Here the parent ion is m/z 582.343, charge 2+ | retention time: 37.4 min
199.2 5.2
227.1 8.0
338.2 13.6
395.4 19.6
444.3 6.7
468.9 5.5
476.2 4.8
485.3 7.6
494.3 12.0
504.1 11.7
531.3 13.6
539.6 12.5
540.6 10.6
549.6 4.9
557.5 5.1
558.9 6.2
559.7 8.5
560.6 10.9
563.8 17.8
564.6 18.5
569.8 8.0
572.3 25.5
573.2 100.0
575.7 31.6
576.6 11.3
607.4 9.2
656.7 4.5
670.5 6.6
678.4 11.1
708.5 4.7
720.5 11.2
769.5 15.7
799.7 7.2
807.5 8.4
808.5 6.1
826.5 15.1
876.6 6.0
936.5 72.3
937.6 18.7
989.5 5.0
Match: AVTTAILVGYR (99%)
PTMs: none
Calculated monoisotopic mass: 1162.6710 Da
Bond coverage: 6 of 10
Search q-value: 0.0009
Order taken from the database: A1-A5
Annotation: 573.2 parent-H2O 2+; 395.4 y3; 769.5 b8; 826.5 b9; 338.2 y2; 494.3 y4; 720.5 y6; 607.4 y5; 444.3 b5; 670.5 b7; 557.5 b6; 989.5 b10; 476.2 y4-H2O

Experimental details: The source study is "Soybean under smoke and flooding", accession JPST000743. The digestion used trypsin. The measurements were made on LTQ Orbitrap. Fragments were measured at unit resolution, so match them within 0.5 m/z.